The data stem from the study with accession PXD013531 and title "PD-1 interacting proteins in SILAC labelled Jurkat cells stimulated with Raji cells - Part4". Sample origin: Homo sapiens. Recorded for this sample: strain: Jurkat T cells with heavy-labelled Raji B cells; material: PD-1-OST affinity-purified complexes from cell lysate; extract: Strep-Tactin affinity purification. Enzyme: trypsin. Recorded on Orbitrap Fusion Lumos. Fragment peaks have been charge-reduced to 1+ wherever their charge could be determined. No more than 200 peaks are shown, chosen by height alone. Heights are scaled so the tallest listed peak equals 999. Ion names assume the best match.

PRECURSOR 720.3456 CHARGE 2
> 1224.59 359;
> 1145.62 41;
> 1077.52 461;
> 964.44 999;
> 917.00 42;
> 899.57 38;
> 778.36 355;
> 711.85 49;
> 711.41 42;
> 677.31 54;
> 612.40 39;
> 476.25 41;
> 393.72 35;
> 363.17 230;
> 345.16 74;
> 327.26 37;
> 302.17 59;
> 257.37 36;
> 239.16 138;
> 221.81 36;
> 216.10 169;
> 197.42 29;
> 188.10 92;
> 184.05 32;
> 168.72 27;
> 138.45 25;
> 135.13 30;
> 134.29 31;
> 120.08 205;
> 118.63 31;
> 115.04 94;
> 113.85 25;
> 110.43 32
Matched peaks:
- 677.31: y5
- 778.36: y6 +T
- 964.44: y7 +W
- 1077.52: y8 +L
- 1224.59: y9 +F
- 216.10: b2 +NT
- 363.17: b3 +F
- 476.25: b4 +L
- 345.16: b3-H2O
- 188.10: a2
- 120.08: immonium F
Peptide call: NTFLWTEFTDR[+10.0083] 99%
Modifications: a heavy SILAC label on R11
Chemical formula: C60[13C]6H92N12[15N]4O20
Cleavages seen: 5 of 10
From protein: Type 1 phosphatidylinositol 4,5-bisphosphate 4-phosphatase (PIP4P1, Q86T03)
Location: 179-189
Measured neutral mass: 1438.677 Da